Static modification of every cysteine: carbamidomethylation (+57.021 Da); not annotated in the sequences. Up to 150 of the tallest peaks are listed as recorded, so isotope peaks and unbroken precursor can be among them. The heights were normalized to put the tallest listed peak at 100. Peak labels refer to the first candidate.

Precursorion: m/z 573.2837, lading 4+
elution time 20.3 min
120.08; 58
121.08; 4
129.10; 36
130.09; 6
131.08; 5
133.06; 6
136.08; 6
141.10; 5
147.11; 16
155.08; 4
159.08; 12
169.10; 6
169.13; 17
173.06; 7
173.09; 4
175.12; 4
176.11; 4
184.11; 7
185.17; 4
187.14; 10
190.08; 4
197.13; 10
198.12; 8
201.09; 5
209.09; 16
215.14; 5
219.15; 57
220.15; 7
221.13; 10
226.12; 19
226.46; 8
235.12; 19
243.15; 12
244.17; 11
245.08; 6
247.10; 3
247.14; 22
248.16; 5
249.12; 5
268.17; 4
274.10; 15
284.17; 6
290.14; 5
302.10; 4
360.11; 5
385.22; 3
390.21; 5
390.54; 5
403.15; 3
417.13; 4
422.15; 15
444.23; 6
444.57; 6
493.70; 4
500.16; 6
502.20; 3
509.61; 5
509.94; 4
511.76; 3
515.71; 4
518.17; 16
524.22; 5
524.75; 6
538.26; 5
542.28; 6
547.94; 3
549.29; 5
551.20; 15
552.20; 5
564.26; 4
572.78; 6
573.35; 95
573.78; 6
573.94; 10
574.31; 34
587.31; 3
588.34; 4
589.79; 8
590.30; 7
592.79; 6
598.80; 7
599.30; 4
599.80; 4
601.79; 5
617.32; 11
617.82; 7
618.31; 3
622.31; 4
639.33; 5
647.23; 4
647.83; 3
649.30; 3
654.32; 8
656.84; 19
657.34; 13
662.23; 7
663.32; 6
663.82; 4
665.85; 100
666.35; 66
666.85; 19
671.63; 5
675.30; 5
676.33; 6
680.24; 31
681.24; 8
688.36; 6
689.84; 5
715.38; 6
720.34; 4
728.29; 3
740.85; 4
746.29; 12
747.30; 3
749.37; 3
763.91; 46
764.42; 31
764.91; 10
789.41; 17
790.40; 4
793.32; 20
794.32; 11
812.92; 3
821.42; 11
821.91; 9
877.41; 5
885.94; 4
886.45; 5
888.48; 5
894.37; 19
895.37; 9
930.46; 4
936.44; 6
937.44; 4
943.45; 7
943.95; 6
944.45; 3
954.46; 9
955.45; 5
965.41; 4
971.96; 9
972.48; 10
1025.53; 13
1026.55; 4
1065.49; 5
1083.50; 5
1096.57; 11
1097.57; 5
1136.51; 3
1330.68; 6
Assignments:
147.11 y(1)+
284.17 y(2)+
385.22 y(3)+
587.31 y(5)+
688.36 y(6)+
789.41 y(7)+
888.48 y(8)+
1025.53 y(9)+
1096.57 y(10)+
617.32 y(11)++
1330.68 y(12)+
665.85 y(12)++
444.23 y(12)+++
715.38 y(13)++
763.91 y(14)++
509.61 y(14)+++
821.42 y(15)++
547.94 y(15)+++
885.94 y(16)++
943.45 y(17)++
971.96 y(18)++
247.14 b(2)+
129.10 y(1)-H2O+
130.09 y(1)-NH3+
184.11 y(3)-H2O++
235.12 y(4)-NH3++
656.84 y(12)-H2O++
746.29 b(7)-H2O+
219.15 a(2)+
131.08 internal TG-CO
159.08 internal TG
169.13 internal PV-CO
173.06 internal GD
197.13 internal PV
221.13 internal FT-CO
245.08 internal DE
249.12 internal FT
274.10 internal TGD
302.10 internal GDE
417.13 internal GDED
542.28 internal PHAHV
120.08 F immonium
121.08 F immonium M+1
220.15 a(2)+ M+1
444.57 y(12)+++ M+1
509.94 y(14)+++ M+1
617.82 y(11)++ M+1
657.34 y(12)-H2O++ M+1
666.35 y(12)++ M+1
666.85 y(12)++ M+2
943.95 y(17)++ M+1
944.45 y(17)++ M+2
1097.57 y(10)+ M+1
Likeliest peptide: VFTGDEDPVPHAHVTTTTTHK (99%)
Modified residues: none | Formula: C100H152N28O34 | Precursor error: +1.4 ppm | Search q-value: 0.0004 | Precursor neutral mass: 2289.106 Da

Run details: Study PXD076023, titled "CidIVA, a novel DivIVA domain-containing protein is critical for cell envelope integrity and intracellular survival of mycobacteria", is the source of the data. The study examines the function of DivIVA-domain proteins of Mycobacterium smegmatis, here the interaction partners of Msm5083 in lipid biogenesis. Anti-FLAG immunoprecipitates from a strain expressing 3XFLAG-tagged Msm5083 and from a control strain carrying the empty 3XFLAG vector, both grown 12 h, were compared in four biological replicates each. Sample details: organism: Mycobacterium smegmatis; material: cell lysate immunoprecipitate; treatment: anti-FLAG pull-down; time: 12 h growth. Proteins were cut into peptides with trypsin. Acquisition: HCD on orbitrap.